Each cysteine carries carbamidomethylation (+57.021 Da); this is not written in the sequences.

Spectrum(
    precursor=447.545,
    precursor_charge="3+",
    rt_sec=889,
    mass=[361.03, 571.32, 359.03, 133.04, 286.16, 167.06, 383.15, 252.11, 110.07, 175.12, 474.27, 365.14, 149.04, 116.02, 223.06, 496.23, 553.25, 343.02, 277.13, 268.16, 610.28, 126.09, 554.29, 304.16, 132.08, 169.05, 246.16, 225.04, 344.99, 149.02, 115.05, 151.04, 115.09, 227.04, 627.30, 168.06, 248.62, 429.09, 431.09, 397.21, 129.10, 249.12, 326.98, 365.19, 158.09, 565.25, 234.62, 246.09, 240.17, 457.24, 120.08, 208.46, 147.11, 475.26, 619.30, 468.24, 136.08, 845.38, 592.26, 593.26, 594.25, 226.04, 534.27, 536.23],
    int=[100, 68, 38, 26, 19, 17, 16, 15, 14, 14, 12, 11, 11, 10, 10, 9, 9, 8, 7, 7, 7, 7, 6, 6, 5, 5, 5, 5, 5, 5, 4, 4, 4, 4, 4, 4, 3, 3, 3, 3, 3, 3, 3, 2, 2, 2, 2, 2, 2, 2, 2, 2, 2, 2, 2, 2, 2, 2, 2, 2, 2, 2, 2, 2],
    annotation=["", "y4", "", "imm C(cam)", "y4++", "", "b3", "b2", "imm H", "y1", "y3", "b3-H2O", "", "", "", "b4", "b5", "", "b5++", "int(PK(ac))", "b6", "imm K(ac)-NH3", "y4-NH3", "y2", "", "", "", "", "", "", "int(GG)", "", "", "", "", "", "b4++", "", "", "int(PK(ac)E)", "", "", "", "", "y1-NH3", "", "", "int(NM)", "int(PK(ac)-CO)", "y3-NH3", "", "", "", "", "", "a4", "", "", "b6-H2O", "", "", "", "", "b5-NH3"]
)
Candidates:
* HNMLGGCPK(ac)ER (prob. 90%)
Formula: C54H89N19O17S2
Monoisotopic mass: 1339.6125 Da
From protein: Glutathione S-transferase class-mu 26 kDa isozyme (P08515)
Residues the ladder does not order: H1-N2

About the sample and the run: The protein sample was treated with trypsin for digestion. These are HCD spectra acquired on Q Exactive.